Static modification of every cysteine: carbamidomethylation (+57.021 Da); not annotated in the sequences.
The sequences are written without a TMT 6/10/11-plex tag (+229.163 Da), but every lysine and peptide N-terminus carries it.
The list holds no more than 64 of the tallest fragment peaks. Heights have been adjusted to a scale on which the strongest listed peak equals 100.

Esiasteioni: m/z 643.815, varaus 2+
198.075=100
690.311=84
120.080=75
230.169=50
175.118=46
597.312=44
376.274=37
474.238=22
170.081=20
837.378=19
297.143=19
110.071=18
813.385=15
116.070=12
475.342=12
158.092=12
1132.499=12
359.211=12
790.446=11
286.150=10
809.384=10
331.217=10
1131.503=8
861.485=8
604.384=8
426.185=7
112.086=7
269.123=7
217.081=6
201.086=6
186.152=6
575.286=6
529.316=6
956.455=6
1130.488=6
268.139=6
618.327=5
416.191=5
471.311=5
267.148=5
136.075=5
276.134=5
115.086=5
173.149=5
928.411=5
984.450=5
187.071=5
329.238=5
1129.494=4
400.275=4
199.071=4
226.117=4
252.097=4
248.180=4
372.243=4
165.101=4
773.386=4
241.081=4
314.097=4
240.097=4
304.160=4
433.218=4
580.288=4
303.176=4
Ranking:
1. EDTDFFQR (prob. 99%)
Molecular formula: C54[13C]4H84N13[15N]O19 | Calculated mass: 1285.6142 Da | Matched intensity: 53% | Cleavages seen: 7 of 7 | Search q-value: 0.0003 | Source protein: Complex I intermediate-associated protein 30, mitochondrial (NDUFAF1, Q9Y375) | Taxon: Homo sapiens | Precursor neutral mass: 1285.615 Da | Residues the ladder does not order: none
What each peak is:
198.075=100 ?
690.311=84 b4
120.080=75 F immonium
230.169=50 cleaved tag
175.118=46 y1
597.312=44 y4
376.274=37 ?
474.238=22 b2
170.081=20 ?
837.378=19 b5
297.143=19 ?
110.071=18 ?
813.385=15 y6
116.070=12 ?
475.342=12 ?
158.092=12 y1-NH3
1132.499=12 ?
359.211=12 b1
790.446=11 ?
286.150=10 y2-NH3
809.384=10 a5
331.217=10 a1
1131.503=8 ?
861.485=8 ?
604.384=8 ?
426.185=7 ?
112.086=7 R-NH3 immonium
269.123=7 ?
217.081=6 int DT
201.086=6 ?
186.152=6 ?
575.286=6 b3
529.316=6 ?
956.455=6 a6
1130.488=6 ?
268.139=6 ?
618.327=5 ?
416.191=5 ?
471.311=5 ?
267.148=5 ?
136.075=5 ?
276.134=5 int FQ
115.086=5 ?
173.149=5 ?
928.411=5 y7
984.450=5 b6
187.071=5 ?
329.238=5 ?
1129.494=4 ?
400.275=4 ?
199.071=4 int DT-H2O
226.117=4 ?
252.097=4 ?
248.180=4 ?
372.243=4 ?
165.101=4 ?
773.386=4 ?
241.081=4 ?
314.097=4 ?
240.097=4 ?
304.160=4 ?
433.218=4 y3-NH3
580.288=4 y4-NH3
303.176=4 y2

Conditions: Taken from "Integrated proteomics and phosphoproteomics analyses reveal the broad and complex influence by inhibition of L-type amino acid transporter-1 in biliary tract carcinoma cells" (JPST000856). Origin (species): Homo sapiens. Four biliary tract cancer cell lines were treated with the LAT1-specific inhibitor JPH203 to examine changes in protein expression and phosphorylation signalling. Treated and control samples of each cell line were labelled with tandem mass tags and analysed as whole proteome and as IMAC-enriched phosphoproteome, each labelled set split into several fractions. Conditions of this sample: strain: HuCCT1; material: biliary tract cancer cells; extract: whole proteome. Enzymatic digestion was performed using trypsin. These spectra were measured on Q Exactive.